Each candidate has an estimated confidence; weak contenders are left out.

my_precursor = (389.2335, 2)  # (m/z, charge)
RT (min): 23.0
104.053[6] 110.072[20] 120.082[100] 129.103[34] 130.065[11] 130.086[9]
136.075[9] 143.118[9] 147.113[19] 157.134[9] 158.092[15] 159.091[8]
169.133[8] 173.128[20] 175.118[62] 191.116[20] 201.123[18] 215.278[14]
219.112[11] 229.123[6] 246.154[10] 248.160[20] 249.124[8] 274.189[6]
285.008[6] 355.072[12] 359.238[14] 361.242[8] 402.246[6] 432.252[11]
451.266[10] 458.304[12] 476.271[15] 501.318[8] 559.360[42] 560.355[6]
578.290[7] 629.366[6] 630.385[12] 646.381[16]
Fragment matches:
- 175.118: y1 +R
- 246.154: y2 +A
- 359.238: y3 +I
- 458.304: y4 +V
- 559.360: y5 +T
- 630.385: y6 +A
- 219.112: b2 +FA
- 158.092: y1-17
- 191.116: a2
- 173.128: int. TV-28
- 201.123: int. TV
- 120.082: immonium F
Interpretation: FATVIAR
Probability: 0.99
Modifications: none; Monoisotopic mass: 776.4545 Da; Cleavages seen: 6 of 6; Protein's organism: Mycobacterium tuberculosis; Order taken from the database: none

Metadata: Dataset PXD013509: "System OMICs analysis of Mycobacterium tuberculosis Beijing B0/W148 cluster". The sample comes from Mycobacterium tuberculosis. Peptides were generated by digestion with trypsin. The mass spectrometer used for acquisition was Q Exactive.